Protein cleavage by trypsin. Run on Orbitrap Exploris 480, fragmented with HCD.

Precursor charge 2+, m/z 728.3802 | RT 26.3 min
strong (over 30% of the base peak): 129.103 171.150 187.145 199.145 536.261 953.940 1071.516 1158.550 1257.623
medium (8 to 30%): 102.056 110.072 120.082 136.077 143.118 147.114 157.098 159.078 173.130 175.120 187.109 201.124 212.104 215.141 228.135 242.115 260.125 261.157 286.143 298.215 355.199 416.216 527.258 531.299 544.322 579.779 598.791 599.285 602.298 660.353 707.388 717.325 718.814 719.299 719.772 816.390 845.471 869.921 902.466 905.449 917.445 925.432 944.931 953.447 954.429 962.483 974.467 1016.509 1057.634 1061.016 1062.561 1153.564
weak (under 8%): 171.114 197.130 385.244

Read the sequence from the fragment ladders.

From precursor m/z 728.3802 and charge 2+, the neutral mass comes to 1454.746 Da.

y ladder, read from the C-terminal end, beginning with water plus a proton (19.018):
y1 175.120: +156.102 = R
y ion 602.298: +427.178 = a stretch of undetermined residues
y ion 717.325: +115.027 = D
y ion 816.390: +99.065 = V
y ion 917.445: +101.055 = T
y ion 974.467: +57.022 = G
y ion 1071.516: +97.049 = P
y ion 1158.550: +87.034 = S
y ion 1257.623: +99.073 = V
Interval from the last y ion to the full peptide (MH+): 198.13 = a mass that would fit V + V

Stepping through the b ions from the N-terminus, beginning from a proton (1.007):
b2 199.145: +198.138 = a mass that would fit V + V
b3 298.215: +99.070 = V
b4 385.244: +87.029 = S

Reading, N- to C-terminus: [gap 198.138]VSPGTVD[gap 427.178]R (unresolved stretches are given as masses).

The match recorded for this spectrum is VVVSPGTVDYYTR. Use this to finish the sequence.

- VV: calculated 198.137, observed 198.138
- YYT: calculated 427.174, observed 427.178
Total: 1454.741 Da calculated, 1454.746 Da from the precursor.

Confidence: secure, 99%
Peak assignments: 136.077 is immonium Y, 159.078 is int. GT, 171.150 is a2, 173.130 is int. TV-CO, 175.120 is y1, 187.109 is int. VS, 199.145 is b2, 201.124 is int. TV, 242.115 is int. SPG, 298.215 is b3, 355.199 is int. PGTV, 385.244 is b4, 527.258 is y9-H2O(2+), 536.261 is y9(2+), 579.779 is y10(2+), 602.298 is y4, 717.325 is y5, 816.390 is y6, 917.445 is y7, 974.467 is y8, 1071.516 is y9, 1158.550 is y10, 1257.623 is y11